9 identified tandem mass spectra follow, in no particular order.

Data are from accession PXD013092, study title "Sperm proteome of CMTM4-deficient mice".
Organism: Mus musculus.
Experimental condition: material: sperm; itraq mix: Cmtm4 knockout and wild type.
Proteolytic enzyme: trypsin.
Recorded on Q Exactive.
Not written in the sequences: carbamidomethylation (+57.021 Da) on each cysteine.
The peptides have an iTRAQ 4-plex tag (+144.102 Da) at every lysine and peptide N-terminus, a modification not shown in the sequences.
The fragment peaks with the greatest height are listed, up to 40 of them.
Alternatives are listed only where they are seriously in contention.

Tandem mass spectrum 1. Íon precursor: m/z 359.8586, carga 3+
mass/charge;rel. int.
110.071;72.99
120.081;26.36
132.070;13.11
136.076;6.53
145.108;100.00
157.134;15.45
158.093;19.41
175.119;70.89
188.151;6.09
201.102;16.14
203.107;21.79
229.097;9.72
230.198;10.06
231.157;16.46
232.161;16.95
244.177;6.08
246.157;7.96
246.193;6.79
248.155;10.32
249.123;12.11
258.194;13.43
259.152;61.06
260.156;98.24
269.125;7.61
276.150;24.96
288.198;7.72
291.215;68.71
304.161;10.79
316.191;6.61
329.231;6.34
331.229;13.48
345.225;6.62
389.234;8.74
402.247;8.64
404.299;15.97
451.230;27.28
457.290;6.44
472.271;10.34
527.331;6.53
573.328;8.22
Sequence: MITHFER, probability 99%
Protein: Transmembrane protein 87A (Tmem87a, Q8BXN9); Taxon: Mus musculus
Fragment assignments: y1 at 175.12, y2 at 304.16, y3 at 451.23, b1 at 276.15, b2 at 389.23, y1-NH3 at 158.09, b3-H2O at 472.27, a1 at 248.16, imm(H) at 110.07, imm(F) at 120.08, intact tag at 145.11

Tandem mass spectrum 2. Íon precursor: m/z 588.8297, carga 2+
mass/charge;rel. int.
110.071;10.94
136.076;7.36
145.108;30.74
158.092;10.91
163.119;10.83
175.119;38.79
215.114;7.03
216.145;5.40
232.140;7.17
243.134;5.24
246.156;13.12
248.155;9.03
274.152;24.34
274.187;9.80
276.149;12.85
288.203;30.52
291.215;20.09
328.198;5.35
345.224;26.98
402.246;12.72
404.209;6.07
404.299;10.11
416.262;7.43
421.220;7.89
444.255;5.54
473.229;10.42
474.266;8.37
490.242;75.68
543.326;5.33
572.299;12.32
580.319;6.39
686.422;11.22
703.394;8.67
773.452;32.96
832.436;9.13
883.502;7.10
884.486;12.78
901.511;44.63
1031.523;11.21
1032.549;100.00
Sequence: MQSVIELGR, probability 99%
Protein: Isoleucine--tRNA ligase, cytoplasmic (Iars1, Q8BU30); Taxon: Mus musculus
Fragment assignments: y1 at 175.12, y2 at 232.14, y3 at 345.22, y4 at 474.27, y6 at 686.42, y7 at 773.45, y8 at 901.51, b1 at 276.15, b2 at 404.21, b5 at 703.39, b6 at 832.44, y1-NH3 at 158.09, y2-NH3 at 215.11, y3-NH3 at 328.20, y8-H2O at 883.50, y8-NH3 at 884.49, b3-H2O at 473.23, b4-H2O at 572.30, a1 at 248.16, prec-NH3²⁺ at 580.32, IE internal at 243.13, intact tag at 145.11

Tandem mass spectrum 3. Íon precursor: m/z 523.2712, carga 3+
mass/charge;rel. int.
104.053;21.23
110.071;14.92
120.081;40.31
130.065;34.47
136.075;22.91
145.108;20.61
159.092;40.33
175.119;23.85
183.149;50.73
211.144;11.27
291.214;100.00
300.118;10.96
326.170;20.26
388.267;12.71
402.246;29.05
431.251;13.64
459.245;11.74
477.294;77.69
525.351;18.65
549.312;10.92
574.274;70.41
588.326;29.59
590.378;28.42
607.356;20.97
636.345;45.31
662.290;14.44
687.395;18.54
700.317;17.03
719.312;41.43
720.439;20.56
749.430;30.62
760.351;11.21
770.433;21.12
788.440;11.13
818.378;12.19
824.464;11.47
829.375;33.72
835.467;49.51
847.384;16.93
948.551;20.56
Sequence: GAWDWSMLWK, probability 99%
Protein: N-acetylgalactosaminyltransferase 7 (Galnt7, Q80VA0); Taxon: Mus musculus
Fragment assignments: y1 at 291.21, y2 at 477.29, y3 at 590.38, b3 at 459.25, b4 at 574.27, b5 at 760.35, b6 at 847.38, b6-H2O at 829.38, a3 at 431.25, imm(M) at 104.05, imm(W) at 159.09, intact tag at 145.11

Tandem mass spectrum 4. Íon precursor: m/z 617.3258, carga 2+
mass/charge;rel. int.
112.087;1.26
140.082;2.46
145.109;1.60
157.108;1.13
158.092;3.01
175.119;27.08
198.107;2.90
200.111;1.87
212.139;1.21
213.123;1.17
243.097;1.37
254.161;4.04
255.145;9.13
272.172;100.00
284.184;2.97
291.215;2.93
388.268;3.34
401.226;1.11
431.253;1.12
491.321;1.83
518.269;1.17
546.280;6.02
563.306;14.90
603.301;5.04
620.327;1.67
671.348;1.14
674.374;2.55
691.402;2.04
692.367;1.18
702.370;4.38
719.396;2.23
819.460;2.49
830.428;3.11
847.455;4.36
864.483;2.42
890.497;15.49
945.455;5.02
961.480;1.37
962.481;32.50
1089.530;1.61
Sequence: RFDGVQDPR, probability 99%
Protein: Membrane-associated progesterone receptor component 1 (Pgrmc1, O55022); Taxon: Mus musculus
Fragment assignments: y1 at 175.12, y2 at 272.17, y6 at 671.35, b3 at 563.31, b4 at 620.33, b5 at 719.40, b6 at 847.46, b7 at 962.48, y1-H2O at 157.11, y1-NH3 at 158.09, y2-H2O at 254.16, y2-NH3 at 255.15, b2-NH3 at 431.25, b3-NH3 at 546.28, b4-NH3 at 603.30, b5-NH3 at 702.37, b6-NH3 at 830.43, b7-NH3 at 945.46, a5 at 691.40, a6 at 819.46, imm(R-NH3) at 112.09, intact tag at 145.11

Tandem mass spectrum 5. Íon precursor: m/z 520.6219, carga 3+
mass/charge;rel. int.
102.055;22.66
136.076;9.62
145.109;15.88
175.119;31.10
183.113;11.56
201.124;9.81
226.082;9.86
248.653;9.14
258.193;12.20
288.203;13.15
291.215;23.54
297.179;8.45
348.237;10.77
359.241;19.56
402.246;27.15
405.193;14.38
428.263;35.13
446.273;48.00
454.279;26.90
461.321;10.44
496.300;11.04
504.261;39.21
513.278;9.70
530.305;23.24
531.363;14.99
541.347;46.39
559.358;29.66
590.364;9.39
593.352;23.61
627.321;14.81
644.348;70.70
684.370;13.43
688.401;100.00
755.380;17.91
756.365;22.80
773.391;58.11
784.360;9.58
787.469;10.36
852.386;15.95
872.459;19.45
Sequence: ITSLEVENQNLR, probability 99%
Protein: Elongation factor 1-delta (Eef1d, P57776); Taxon: Mus musculus
Fragment assignments: y1 at 175.12, y2 at 288.20, y3 at 402.25, y4 at 530.31, y5 at 644.35, y6 at 773.39, y7 at 872.46, b1 at 258.19, b2 at 359.24, b3 at 446.27, b4 at 559.36, b5 at 688.40, b6 at 787.47, y4-NH3 at 513.28, y5-NH3 at 627.32, y6-H2O at 755.38, y6-NH3 at 756.37, b3-H2O at 428.26, b4-H2O at 541.35, a4 at 531.36, SL-H2O internal at 183.11, SL internal at 201.12, imm(E) at 102.06, intact tag at 145.11

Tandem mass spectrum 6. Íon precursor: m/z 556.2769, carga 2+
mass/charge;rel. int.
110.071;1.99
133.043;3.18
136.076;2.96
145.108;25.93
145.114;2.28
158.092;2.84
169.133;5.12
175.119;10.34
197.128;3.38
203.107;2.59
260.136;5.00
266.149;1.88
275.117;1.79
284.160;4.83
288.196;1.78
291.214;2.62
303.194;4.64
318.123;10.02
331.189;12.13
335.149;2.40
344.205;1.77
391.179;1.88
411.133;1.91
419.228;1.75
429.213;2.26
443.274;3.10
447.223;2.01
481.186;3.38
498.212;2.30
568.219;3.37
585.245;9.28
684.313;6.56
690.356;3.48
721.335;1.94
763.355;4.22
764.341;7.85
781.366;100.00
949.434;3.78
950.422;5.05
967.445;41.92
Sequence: WPVSYCR, probability 99%
Protein: Saccharopine dehydrogenase-like oxidoreductase (Sccpdh, Q8R127); Taxon: Mus musculus
Fragment assignments: y1 at 175.12, y2 at 335.15, y3 at 498.21, y4 at 585.25, y5 at 684.31, y6 at 781.37, b1 at 331.19, y1-NH3 at 158.09, y2-NH3 at 318.12, y3-NH3 at 481.19, y4-NH3 at 568.22, y6-H2O at 763.36, y6-NH3 at 764.34, a1 at 303.19, PV-CO internal at 169.13, PV internal at 197.13, PVS-H2O internal at 266.15, PVS internal at 284.16, SYC internal at 411.13, PVSY internal at 447.22, imm(C(cam)) at 133.04, imm(Y) at 136.08, intact tag at 145.11

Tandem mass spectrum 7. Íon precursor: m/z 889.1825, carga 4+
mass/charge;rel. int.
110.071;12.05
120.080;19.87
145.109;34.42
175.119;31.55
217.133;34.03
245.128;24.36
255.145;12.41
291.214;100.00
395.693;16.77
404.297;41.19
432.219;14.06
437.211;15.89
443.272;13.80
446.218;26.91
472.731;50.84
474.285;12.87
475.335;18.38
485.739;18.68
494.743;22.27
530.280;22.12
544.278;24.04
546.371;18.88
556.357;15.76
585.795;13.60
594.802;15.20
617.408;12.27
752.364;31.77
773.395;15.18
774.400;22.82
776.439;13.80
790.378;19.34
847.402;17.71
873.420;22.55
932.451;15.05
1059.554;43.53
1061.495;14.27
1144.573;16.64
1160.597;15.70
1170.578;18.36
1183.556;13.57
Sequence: SSGREETPVTPFEESTEEEREQEEAAALK, probability 90%
Protein: Sperm surface protein Sp17 (Spa17, Q62252); Taxon: Mus musculus
Fragment assignments: y1 at 291.21, y2 at 404.30, y3 at 475.34, y4 at 546.37, y5 at 617.41, y15²⁺ at 932.45, y17²⁺ at 1061.50, y19²⁺ at 1183.56, b6 at 790.38, b6²⁺ at 395.69, b7²⁺ at 446.22, b8²⁺ at 494.74, b9²⁺ at 544.28, b10²⁺ at 594.80, b7-H2O at 873.42, b7-H2O²⁺ at 437.21, b8-H2O²⁺ at 485.74, b10-H2O at 1170.58, b10-H2O²⁺ at 585.80, PF-CO internal at 217.13, PF internal at 245.13, imm(F) at 120.08, intact tag at 145.11

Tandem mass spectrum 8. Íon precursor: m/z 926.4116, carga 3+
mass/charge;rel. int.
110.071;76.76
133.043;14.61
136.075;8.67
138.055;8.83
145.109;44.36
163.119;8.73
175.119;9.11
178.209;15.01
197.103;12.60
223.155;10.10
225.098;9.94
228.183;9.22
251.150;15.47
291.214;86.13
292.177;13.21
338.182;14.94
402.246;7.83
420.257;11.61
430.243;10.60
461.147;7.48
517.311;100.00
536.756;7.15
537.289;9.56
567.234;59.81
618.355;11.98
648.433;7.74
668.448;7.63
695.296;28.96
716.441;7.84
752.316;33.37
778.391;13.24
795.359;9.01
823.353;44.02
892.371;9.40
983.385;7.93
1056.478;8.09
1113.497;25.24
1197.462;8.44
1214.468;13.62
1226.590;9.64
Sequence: FCDQGACSGSLSHLGYDCTPEK, probability 99%
Protein: A disintegrin and metallopeptidase domain 6B (Adam6b, Q6IMH7); Taxon: Mus musculus
Fragment assignments: y1 at 291.21, y2 at 420.26, y3 at 517.31, y4 at 618.36, y5 at 778.39, y7 at 1056.48, y8 at 1113.50, y9 at 1226.59, b1 at 292.18, b3 at 567.23, b4 at 695.30, b5 at 752.32, b6 at 823.35, b7 at 983.39, b10 at 1214.47, y2-H2O at 402.25, a6 at 795.36, SH-CO internal at 197.10, HL-CO internal at 223.16, SH internal at 225.10, HL internal at 251.15, LSH internal at 338.18, CDQG internal at 461.15, imm(H) at 110.07, imm(C(cam)) at 133.04, imm(Y) at 136.08, intact tag at 145.11

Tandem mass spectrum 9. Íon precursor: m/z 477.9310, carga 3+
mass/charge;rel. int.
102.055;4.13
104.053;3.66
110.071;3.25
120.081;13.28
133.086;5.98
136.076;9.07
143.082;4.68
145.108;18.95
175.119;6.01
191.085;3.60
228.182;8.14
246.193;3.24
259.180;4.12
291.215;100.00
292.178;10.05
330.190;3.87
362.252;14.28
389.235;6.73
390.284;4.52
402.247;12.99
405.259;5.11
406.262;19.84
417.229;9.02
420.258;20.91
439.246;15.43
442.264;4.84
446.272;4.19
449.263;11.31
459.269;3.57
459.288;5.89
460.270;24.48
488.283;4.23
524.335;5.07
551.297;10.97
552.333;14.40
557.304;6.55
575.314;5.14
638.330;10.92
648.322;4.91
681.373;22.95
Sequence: FFLELSMEK, probability 99%
Protein: Nuclear pore membrane glycoprotein 210-like (Nup210l, Q9D2F7); Taxon: Mus musculus
Fragment assignments: y1 at 291.22, y2 at 420.26, y3 at 551.30, y4 at 638.33, b1 at 292.18, b2 at 439.25, b3 at 552.33, b4 at 681.37, y2-H2O at 402.25, a3 at 524.34, imm(E) at 102.06, imm(M) at 104.05, imm(F) at 120.08, intact tag at 145.11